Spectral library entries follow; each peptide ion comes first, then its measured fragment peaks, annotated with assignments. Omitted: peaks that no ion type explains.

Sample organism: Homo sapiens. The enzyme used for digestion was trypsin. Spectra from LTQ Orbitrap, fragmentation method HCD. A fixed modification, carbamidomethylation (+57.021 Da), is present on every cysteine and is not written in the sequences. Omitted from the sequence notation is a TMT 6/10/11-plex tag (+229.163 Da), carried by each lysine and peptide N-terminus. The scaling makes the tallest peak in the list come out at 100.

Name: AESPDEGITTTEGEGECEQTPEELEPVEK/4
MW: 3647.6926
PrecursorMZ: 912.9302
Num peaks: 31
169.133 7 int. PV-CO
185.092 6 int. SP
187.071 4 int. EG
197.128 5 int. PV
199.107 4 int. TP
213.087 4 int. PD
227.102 9 int. PE
230.170 8 whole tag
290.080 5 int. EC
351.223 17 y(4)++
356.145 16 int. PEE
376.275 19 y(1)
418.138 6 int. CEQ
430.250 5 b(2)
469.228 6 int. PEEL
505.317 29 y(2)
517.281 12 b(3)
598.267 8 int. PEELE
604.385 10 y(3)
701.438 100 y(4)
729.360 13 b(5)
812.470 5 y(5)-H2O
830.480 16 y(5)
858.402 13 b(6)
915.423 43 b(7)
943.563 8 y(6)
1000.512 7 a(8)
1028.507 30 b(8)
1111.547 4 b(9)-H2O
1129.554 9 b(9)
1298.701 19 y(9)
Est. probability: 99%